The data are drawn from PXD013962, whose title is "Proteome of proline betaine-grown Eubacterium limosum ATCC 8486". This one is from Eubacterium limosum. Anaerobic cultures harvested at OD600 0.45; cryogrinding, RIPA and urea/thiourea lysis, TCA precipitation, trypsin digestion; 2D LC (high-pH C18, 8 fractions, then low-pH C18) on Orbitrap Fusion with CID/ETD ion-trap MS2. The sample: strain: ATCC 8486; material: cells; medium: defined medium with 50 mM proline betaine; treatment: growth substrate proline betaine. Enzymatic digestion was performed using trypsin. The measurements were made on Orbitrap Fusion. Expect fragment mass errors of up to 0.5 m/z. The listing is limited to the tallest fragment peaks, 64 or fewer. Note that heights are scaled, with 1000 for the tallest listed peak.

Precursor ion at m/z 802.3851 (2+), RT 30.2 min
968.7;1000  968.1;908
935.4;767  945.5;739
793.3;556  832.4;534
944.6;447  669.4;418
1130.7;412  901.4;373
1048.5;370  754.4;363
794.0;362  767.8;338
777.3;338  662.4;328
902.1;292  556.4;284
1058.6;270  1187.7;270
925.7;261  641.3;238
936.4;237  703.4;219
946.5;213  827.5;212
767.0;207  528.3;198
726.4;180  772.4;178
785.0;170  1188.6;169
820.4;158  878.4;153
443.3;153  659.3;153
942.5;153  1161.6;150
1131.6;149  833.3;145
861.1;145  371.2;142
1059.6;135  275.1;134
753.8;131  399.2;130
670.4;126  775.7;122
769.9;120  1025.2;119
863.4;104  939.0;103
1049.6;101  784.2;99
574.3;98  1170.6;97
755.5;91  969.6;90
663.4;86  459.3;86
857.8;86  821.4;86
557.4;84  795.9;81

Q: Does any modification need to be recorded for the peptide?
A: No reportable modification.

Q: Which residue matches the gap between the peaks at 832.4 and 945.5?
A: The gap is 113.1, which matches leucine or isoleucine (L/I), residue mass 113.1.

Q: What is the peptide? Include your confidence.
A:
1) EMGVEIIEEDNGIR [0.99]

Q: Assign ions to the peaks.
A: 399.2 = b4-H2O+ | 459.3 = y4+ | 528.3 = b5-H2O+ | 556.4 = y5-H2O+ | 557.4 = y5-H2O+ M+1 | 574.3 = y5+ | 641.3 = b6-H2O+ | 659.3 = b6+ | 703.4 = y6+ | 754.4 = b7-H2O+ | 755.5 = b7-H2O+ M+1 | 772.4 = b7+ | 793.3 = parent-H2O++ | 832.4 = y7+ | 833.3 = y7+ M+1 | 901.4 = b8+ | 945.5 = y8+ | 946.5 = y8+ M+1 | 1058.6 = y9+ | 1059.6 = y9+ M+1 | 1170.6 = y10-NH3+ | 1187.7 = y10+ | 1188.6 = y10+ M+1

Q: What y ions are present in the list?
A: y4, y5, y6, y7, y8, y9 and y10.